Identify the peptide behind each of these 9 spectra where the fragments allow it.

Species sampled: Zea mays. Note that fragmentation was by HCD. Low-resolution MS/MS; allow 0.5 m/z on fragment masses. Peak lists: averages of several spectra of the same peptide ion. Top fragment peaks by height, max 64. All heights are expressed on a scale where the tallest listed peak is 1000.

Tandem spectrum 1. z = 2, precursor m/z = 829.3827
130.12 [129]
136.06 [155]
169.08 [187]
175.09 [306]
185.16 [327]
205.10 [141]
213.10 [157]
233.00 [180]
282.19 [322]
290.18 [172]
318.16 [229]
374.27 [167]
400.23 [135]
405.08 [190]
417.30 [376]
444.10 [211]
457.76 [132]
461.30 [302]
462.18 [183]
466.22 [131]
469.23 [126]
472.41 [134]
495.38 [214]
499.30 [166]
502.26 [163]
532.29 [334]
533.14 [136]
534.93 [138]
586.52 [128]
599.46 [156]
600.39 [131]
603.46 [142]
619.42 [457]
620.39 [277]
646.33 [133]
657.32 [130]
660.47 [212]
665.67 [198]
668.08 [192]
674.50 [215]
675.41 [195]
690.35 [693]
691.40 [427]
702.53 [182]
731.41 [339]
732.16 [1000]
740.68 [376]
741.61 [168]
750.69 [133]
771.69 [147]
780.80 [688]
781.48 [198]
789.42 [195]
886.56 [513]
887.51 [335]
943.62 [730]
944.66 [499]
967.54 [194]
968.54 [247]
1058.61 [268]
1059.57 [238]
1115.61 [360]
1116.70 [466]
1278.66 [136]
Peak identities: {"175.09": "y1+", "374.27": "y3+", "461.30": "y4+", "532.29": "y5+", "619.42": "y6+", "690.35": "y7+", "789.42": "y8+", "886.56": "y9+", "444.10": "y9++", "943.62": "y10+", "472.41": "y10++", "1058.61": "y11+", "1115.61": "y12+", "1278.66": "y13+", "213.10": "b2+", "968.54": "b9+", "282.19": "b3-H3PO4+", "502.26": "b5-H3PO4+", "185.16": "a2+", "674.50": "y14-H3PO4++ or b7-H3PO4+", "780.80": "p-H3PO4++", "136.06": "imm(Y)", "533.14": "y5+ isotope", "887.51": "y9+ isotope", "944.66": "y10+ isotope"}
Plausible peptides:
1) VLS[+79.9663]YGDGPVASASAQR: very high
Formula: C67H109N20O27P; Theoretical neutral mass: 1656.7509 Da; Cleavages seen: 13 of 15

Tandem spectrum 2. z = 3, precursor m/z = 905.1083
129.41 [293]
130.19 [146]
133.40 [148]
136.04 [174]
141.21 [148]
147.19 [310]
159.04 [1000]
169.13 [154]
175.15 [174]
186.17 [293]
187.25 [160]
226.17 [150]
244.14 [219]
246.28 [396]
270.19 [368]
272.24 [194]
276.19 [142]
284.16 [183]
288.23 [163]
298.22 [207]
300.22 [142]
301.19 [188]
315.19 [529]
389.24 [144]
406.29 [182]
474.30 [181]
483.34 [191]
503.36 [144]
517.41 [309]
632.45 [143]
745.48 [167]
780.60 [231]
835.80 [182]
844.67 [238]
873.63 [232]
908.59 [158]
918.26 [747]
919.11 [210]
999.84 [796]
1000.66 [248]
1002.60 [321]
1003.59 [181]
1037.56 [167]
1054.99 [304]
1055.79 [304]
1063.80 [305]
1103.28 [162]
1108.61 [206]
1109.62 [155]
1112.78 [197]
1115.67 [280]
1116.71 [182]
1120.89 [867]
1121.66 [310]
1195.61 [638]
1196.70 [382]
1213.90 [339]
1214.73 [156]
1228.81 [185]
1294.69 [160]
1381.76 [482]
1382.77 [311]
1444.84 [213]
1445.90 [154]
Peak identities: {"147.19": "y1+", "246.28": "y2+", "517.41": "y4+", "632.45": "y5+", "745.48": "y6+", "873.63": "y7+", "1002.60": "y8+", "1115.67": "y9+", "1228.81": "y10+", "1444.84": "y12+", "780.60": "y13++", "844.67": "y14++", "918.26": "y15++", "999.84": "y16++", "1063.80": "y17++", "1120.89": "y18++", "1213.90": "y19++", "175.15": "b2+", "288.23": "b3+", "474.30": "b4+", "270.19": "b3-H2O+", "136.04": "imm(Y)", "159.04": "imm(W)", "1003.59": "y8+ isotope", "1116.71": "y9+ isotope", "1445.90": "y12+ isotope"}
Plausible peptides:
1) SSLWNQYFQDSELLEQIDRDVK: very high
Formula: C120H181N31O41; Theoretical neutral mass: 2712.3031 Da; Cleavages seen: 18 of 21

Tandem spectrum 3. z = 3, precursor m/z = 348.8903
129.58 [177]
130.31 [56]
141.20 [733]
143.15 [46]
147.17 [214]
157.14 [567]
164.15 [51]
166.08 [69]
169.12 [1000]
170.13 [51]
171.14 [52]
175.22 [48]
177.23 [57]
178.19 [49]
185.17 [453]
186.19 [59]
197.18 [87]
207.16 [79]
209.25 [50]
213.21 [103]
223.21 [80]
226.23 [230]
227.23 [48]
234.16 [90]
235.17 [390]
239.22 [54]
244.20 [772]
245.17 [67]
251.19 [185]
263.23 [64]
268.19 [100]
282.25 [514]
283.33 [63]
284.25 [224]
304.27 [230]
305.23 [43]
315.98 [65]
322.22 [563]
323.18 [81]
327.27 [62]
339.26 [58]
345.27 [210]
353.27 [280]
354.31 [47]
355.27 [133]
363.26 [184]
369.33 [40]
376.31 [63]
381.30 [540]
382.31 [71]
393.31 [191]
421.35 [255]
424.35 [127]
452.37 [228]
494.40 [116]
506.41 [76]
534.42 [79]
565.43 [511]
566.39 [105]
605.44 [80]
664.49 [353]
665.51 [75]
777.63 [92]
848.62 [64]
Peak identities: {"147.17": "y1+", "244.20": "y2+", "494.40": "y4+", "565.43": "y5+", "777.63": "y7+", "848.62": "y8+", "197.18": "b2+", "268.19": "b3+", "226.23": "y2-H2O+", "169.12": "a2+", "353.27": "a4+", "363.26": "b4-H2O+ or y3-H2O+", "381.30": "y3+ or b4+", "664.49": "y6+ or b7+", "566.39": "y5+ isotope"}
Plausible peptides:
1) VPALVAIHPK: very high
Formula: C50H85N13O11; Theoretical neutral mass: 1043.6492 Da; Cleavages seen: 6 of 9

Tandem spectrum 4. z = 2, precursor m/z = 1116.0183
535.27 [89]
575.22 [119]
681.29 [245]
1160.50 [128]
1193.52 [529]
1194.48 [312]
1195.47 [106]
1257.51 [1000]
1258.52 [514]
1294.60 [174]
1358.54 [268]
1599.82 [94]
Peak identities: {"681.29": "y6+", "1160.50": "y11+", "1257.51": "y12+", "1358.54": "y13+", "1599.82": "y15+", "1258.52": "y12+ isotope"}
Plausible peptides:
1) VAQWM[+15.9949]LQTPGATSYM[+15.9949]GC[+57.0215]IGK: moderate
2) VAQW[+15.9949]MLQTPGATSYM[+15.9949]GC[+57.0215]IGK: very low
Localization is not certain.

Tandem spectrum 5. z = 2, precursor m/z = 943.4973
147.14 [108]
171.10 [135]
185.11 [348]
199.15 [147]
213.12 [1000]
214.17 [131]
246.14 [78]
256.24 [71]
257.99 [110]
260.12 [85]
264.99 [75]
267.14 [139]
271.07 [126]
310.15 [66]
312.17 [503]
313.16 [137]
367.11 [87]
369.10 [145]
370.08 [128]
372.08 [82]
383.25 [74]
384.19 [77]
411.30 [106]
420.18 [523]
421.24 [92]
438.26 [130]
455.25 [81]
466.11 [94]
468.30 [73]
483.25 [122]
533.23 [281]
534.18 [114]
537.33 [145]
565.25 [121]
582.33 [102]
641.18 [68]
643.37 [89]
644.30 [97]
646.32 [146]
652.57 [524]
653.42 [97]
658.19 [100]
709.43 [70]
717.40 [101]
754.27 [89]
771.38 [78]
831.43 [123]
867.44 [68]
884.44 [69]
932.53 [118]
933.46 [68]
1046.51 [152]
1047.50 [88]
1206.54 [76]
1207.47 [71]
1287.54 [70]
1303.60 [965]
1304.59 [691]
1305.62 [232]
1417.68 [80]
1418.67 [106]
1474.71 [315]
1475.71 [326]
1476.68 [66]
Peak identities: {"147.14": "y1+", "260.12": "y2+", "420.18": "y3+", "533.23": "y4+", "646.32": "y5+", "717.40": "y6+", "831.43": "y7+", "932.53": "y8+", "1047.50": "y9+", "1304.59": "y11+", "652.57": "y11++", "1418.67": "y12+", "1475.71": "y13+", "213.12": "b2+", "312.17": "b3+", "411.30": "b4+", "468.30": "b5+", "582.33": "b6+", "1287.54": "y11-NH3+", "565.25": "b6-NH3+", "185.11": "a2+", "383.25": "a4+", "421.24": "y3+ isotope", "534.18": "y4+ isotope", "933.46": "y8+ isotope", "1305.62": "y11+ isotope", "1476.68": "y13+ isotope"}
Plausible peptides:
1) VLVVGNPC[+57.0215]N[+0.9840]TNALIC[+57.0215]LK: high
2) VLVVGN[+0.9840]PC[+57.0215]NTNALIC[+57.0215]LK: very low
3) VLVVGNPC[+57.0215]NTN[+0.9840]ALIC[+57.0215]LK: very low
Localization is not certain.
Formula: C81H140N22O25S2; Theoretical neutral mass: 1884.9801 Da; Cleavages seen: 14 of 16

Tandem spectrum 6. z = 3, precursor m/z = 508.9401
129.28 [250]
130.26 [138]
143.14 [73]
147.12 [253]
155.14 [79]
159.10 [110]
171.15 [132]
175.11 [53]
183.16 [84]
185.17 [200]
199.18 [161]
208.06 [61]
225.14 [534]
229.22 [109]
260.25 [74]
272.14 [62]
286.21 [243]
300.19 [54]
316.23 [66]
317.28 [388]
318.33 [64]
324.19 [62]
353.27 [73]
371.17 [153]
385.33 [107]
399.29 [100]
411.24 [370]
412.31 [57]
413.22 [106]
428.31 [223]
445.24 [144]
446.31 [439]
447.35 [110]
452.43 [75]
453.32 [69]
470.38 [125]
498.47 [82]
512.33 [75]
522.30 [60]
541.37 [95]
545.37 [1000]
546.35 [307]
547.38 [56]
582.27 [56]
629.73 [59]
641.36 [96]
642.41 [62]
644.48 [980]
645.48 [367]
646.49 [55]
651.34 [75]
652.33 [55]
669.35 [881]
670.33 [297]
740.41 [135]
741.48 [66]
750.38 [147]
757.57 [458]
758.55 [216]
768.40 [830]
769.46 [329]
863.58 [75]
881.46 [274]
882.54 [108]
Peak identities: {"147.12": "y1+", "260.25": "y2+", "317.28": "y3+", "446.31": "y4+", "545.37": "y5+", "644.48": "y6+", "757.57": "y7+", "225.14": "b2+", "411.24": "b3+", "669.35": "b5+", "768.40": "b6+", "881.46": "b7+", "300.19": "y3-NH3+", "428.31": "y4-H2O+", "522.30": "b4-H2O+", "651.34": "b5-H2O+", "750.38": "b6-H2O+", "641.36": "a5+", "159.10": "imm(W)", "412.31": "b3+ isotope", "447.35": "y4+ isotope", "546.35": "y5+ isotope", "645.48": "y6+ isotope", "670.33": "b5+ isotope", "758.55": "y7+ isotope", "769.46": "b6+ isotope", "882.54": "b7+ isotope"}
Plausible peptides:
1) SHWEEVLVVEGIK: very high
Formula: C70H109N17O21; Theoretical neutral mass: 1523.7984 Da; Cleavages seen: 10 of 12

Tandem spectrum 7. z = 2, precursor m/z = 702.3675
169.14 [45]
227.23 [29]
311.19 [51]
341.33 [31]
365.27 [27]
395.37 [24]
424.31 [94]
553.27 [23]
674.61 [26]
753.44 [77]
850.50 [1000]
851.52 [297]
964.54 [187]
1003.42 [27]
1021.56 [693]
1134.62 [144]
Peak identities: {"753.44": "y7+", "850.50": "y8+", "964.54": "y9+", "1021.56": "y10+", "1134.62": "y11+", "1003.42": "y10-H2O+", "365.27": "b4-H2O+", "851.52": "y8+ isotope"}
Plausible peptides:
1) VGLLGNPSDVYGGR: high
Formula: C61H98N18O20; Theoretical neutral mass: 1402.7205 Da; Cleavages seen: 5 of 13

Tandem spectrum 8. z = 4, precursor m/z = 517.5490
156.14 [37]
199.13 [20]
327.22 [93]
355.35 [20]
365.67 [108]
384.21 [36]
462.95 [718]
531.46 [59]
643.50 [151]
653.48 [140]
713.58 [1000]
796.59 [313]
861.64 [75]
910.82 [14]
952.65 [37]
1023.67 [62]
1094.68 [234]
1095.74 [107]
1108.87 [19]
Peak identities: {"713.58": "y7+", "643.50": "y13++", "653.48": "b6+", "327.22": "b6++", "952.65": "b9+", "1023.67": "b10+", "1094.68": "b11+", "365.67": "b11+++", "796.59": "b16-H2O++", "1095.74": "b11+ isotope"}
Plausible peptides:
1) RKPEAAEAVAAIM[+15.9949]ALAAVIR: high
Formula: C90H159N27O26S; Theoretical neutral mass: 2066.1670 Da; Cleavages seen: 6 of 19

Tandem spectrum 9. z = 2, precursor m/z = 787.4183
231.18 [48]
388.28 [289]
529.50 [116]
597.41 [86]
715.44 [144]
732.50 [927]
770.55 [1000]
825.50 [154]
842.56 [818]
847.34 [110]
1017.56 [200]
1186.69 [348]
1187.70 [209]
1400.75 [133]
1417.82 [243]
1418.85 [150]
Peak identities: {"388.28": "y3+", "732.50": "y6+", "847.34": "y7+", "1017.56": "y9+", "1417.82": "y13+", "842.56": "b8+", "1186.69": "b11+", "715.44": "y6-NH3+", "1400.75": "y13-NH3+", "597.41": "b6-NH3+", "825.50": "b8-NH3+", "529.50": "a5+ or b10++", "1187.70": "b11+ isotope", "1418.85": "y13+ isotope"}
Plausible peptides:
1) RLSSIGLDNTEVNR: high
Formula: C64H112N22O24; Theoretical neutral mass: 1572.8220 Da; Cleavages seen: 5 of 13